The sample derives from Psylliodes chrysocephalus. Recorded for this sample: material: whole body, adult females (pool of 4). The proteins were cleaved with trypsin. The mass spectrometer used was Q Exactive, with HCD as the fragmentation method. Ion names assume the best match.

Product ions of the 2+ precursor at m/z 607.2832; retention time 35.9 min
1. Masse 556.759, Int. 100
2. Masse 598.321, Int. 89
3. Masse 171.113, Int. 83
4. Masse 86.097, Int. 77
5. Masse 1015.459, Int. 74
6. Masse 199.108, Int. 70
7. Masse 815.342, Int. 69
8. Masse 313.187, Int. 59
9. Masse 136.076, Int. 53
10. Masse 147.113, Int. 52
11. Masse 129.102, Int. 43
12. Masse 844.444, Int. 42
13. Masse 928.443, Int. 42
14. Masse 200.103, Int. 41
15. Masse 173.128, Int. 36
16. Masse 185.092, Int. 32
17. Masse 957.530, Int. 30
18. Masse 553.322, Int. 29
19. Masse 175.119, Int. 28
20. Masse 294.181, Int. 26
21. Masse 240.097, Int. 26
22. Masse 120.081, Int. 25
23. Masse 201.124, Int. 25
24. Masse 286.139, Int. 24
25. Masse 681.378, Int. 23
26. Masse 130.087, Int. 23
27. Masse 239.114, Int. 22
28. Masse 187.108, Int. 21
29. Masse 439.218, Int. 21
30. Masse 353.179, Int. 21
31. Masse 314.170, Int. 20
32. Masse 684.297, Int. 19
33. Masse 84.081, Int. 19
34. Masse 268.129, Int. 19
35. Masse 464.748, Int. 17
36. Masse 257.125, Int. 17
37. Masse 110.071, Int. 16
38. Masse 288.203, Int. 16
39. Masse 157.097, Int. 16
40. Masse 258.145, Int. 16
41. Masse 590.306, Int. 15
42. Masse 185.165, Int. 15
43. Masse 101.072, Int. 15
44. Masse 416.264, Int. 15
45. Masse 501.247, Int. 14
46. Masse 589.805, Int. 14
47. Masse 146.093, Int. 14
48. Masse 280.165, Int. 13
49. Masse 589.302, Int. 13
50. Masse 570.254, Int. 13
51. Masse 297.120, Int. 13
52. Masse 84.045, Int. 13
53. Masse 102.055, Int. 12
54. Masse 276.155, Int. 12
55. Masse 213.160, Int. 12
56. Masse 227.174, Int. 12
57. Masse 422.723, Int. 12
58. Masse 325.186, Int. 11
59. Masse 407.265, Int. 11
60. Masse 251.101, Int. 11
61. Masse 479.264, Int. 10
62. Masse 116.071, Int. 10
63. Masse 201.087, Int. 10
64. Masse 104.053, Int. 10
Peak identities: 147.113 -> y1 +K | 276.155 -> y2 +E | 439.218 -> y3 +Y | 570.254 -> y4 +M | 684.297 -> y5 +N | 815.342 -> y6 +M | 1015.459 -> y8 +SI | 556.759 -> y9^2 +P | 199.108 -> b2 +TP | 286.139 -> b3 +S | 129.102 -> y1-H2O | 130.087 -> y1-NH3 | 268.129 -> b3-H2O | 171.113 -> a2 | 258.145 -> a3 | 157.097 -> int. PS-CO | 173.128 -> int. SI-CO | 185.092 -> int. PS | 201.124 -> int. SI | 84.045 -> imm E-H2O | 84.081 -> imm K-NH3 | 86.097 -> imm L/I | 102.055 -> imm E | 104.053 -> imm M | 136.076 -> imm Y
Proposed sequence: TPSIMNMYEK
Confidence in the match: almost certain
Formula: C52H84N12O17S2 | Mass error: -0.0 ppm | Bonds covered: 9 of 9 | Protein: Fatty acyl-CoA reductase (PSYICH_LOCUS10448, A0A9P0D440) | Residues: 387-396 | Protein's organism: Psylliodes chrysocephalus | Measured neutral mass: 1212.552 Da